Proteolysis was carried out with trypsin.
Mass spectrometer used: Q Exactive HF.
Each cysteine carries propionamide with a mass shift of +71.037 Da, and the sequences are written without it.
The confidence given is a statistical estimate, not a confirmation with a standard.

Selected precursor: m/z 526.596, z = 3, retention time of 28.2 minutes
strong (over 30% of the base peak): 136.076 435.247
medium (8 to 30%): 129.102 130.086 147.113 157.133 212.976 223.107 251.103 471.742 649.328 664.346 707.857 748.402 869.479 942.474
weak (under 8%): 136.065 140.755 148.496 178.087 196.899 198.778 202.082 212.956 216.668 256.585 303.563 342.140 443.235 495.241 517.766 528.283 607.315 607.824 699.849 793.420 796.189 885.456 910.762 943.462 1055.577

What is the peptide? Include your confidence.
- YSNSALGHVNCTIK - confident

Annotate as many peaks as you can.
  129.102 y1-H2O
  130.086 y1-NH3
  136.076 immonium Y
  147.113 y1
  202.082 internal SN
  223.107 a2
  251.103 b2
  443.235 y7 2+
  471.742 y8 2+
  528.283 y9 2+
  607.315 y11 2+
  649.328 y5
  664.346 y12 2+
  707.857 y13 2+
  748.402 y6
  885.456 y7
  942.474 y8
  1055.577 y9

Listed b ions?
b2.

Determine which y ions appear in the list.
y1, y5, y6, y7, y8, y9, y11, y12 and y13.

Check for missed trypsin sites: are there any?
The peptide contains none.